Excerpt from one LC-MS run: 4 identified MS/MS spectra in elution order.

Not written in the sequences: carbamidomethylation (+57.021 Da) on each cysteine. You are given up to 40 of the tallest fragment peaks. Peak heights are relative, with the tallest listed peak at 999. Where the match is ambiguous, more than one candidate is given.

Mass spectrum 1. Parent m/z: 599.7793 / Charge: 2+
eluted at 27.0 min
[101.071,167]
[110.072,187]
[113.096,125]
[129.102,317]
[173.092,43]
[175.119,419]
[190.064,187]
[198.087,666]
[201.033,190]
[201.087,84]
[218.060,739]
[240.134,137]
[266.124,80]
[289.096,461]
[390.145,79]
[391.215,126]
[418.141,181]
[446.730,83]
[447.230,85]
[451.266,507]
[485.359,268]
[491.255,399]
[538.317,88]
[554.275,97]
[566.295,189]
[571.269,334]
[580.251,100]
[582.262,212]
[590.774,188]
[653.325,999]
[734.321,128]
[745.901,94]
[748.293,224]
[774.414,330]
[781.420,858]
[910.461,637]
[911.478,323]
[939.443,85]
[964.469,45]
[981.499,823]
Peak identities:
m/z 175.119: y1
m/z 451.266: y3
m/z 566.295: y4
m/z 653.325: y5
m/z 781.420: y6
m/z 391.215: y6++
m/z 910.461: y7
m/z 981.499: y8
m/z 491.255: y8++
m/z 571.269: y9++
m/z 218.060: b2
m/z 289.096: b3
m/z 418.141: b4
m/z 748.293: b7
m/z 446.730: y7-H2O++
m/z 964.469: y8-NH3
m/z 190.064: a2
m/z 390.145: a4
m/z 590.774: prec-H2O++
m/z 173.092: internal AE-CO
m/z 201.087: internal AE
m/z 447.230: y7-H2O++ isotope
Proposed peptides:
#1 GCAEKSDYIR, probability 0.99
Precursor error: -0.6 ppm | Bonds covered: 8 of 9 | Residues the ladder does not order: Y8-I9

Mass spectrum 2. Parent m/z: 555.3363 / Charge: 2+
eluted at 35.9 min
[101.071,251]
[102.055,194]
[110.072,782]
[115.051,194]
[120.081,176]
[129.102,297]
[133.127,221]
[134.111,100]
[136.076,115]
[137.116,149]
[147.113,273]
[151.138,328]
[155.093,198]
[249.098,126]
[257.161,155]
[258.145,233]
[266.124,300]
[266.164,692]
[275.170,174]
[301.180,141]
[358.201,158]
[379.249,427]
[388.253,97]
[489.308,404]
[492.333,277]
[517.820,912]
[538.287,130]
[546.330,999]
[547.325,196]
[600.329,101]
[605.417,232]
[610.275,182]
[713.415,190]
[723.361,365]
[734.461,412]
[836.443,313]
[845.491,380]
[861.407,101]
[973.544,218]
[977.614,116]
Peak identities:
m/z 147.113: y1
m/z 275.170: y2
m/z 489.308: y4
m/z 266.164: b2
m/z 379.249: b3
m/z 492.333: b4
m/z 734.461: b6
m/z 129.102: y1-H2O
m/z 257.161: y2-H2O
m/z 258.145: y2-NH3
m/z 546.330: prec-H2O++
m/z 101.071: Imm-Q
m/z 102.055: Imm-E
m/z 110.072: Imm-H
Proposed peptides:
#1 HKLLELTQK, probability 0.99
Precursor error: -2.2 ppm | Bonds covered: 7 of 8 | Residues the ladder does not order: H1-K2

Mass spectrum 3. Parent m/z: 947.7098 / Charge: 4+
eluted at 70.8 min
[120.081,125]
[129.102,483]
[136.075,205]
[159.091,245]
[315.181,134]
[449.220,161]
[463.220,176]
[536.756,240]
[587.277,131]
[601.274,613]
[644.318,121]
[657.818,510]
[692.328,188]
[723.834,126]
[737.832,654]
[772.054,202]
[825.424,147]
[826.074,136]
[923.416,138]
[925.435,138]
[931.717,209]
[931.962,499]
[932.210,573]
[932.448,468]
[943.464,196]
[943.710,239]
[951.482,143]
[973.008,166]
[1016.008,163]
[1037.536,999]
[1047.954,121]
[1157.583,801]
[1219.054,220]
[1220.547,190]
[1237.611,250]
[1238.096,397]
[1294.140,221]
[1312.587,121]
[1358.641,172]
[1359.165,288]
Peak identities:
m/z 1037.536: y9
m/z 1016.008: y18++
m/z 1157.583: y20++
m/z 772.054: y20+++
m/z 1237.611: y21++
m/z 1294.140: y22++
m/z 1358.641: y23++
m/z 925.435: b7
m/z 463.220: b7++
m/z 536.756: b8++
m/z 601.274: b9++
m/z 657.818: b10++
m/z 737.832: b11++
m/z 1047.954: b16++
m/z 1219.054: b20++
m/z 943.464: prec-NH3++++
m/z 315.181: internal WK
m/z 120.081: Imm-F
m/z 136.075: Imm-Y
m/z 159.091: Imm-W
m/z 943.710: prec-NH3++++ isotope
Proposed peptides:
#1 LRQENM(+15.99)HFEICPWSSYLTGAWKPDTEHAVIR, probability 0.90
Precursor error: +1.7 ppm | Bonds covered: 9 of 30 | Residues the ladder does not order: L1-H7, P12-W13, S14-Y16, L17-A20, W21-K22, P23-R31

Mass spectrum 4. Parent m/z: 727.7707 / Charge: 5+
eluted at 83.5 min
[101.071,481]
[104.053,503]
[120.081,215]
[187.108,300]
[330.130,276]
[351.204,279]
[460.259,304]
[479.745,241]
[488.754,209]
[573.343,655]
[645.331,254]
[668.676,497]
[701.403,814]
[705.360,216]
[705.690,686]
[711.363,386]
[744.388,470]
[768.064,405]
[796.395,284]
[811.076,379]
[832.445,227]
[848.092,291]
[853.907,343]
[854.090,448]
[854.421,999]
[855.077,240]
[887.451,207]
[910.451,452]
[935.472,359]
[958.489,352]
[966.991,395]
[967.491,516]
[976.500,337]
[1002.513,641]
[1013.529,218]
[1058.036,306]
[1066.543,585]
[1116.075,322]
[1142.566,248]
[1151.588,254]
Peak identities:
m/z 796.395: y13++
m/z 853.907: y14++
m/z 910.451: y15++
m/z 966.991: y16++
m/z 1002.513: y17++
m/z 668.676: y17+++
m/z 1066.543: y18++
m/z 711.363: y18+++
m/z 1116.075: y19++
m/z 744.388: y19+++
m/z 1151.588: y20++
m/z 768.064: y20+++
m/z 811.076: y21+++
m/z 854.090: y22+++
m/z 460.259: b4
m/z 573.343: b5
m/z 701.403: b6
m/z 351.204: b6++
m/z 832.445: b7
m/z 976.500: b9
m/z 488.754: b9++
m/z 887.451: b24+++
m/z 1058.036: y18-NH3++
m/z 958.489: b9-H2O
m/z 479.745: b9-H2O++
m/z 1013.529: b19-H2O++
m/z 187.108: internal SV
m/z 330.130: internal EEA
m/z 101.071: Imm-Q
m/z 104.053: Imm-M
m/z 854.421: y22+++ isotope
m/z 967.491: y16++ isotope
Proposed peptides:
#1 KM(+15.99)ALIQMGSVEEAVQALIDLHNHDLGENHHLR, probability 0.99
Precursor error: +0.7 ppm | Bonds covered: 16 of 31 | Residues the ladder does not order: K1-L4, G8-S9, L20-D24, L25-R32

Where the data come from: Organism(s): Homo sapiens. Protease used: trypsin. Note that fragmentation was by HCD.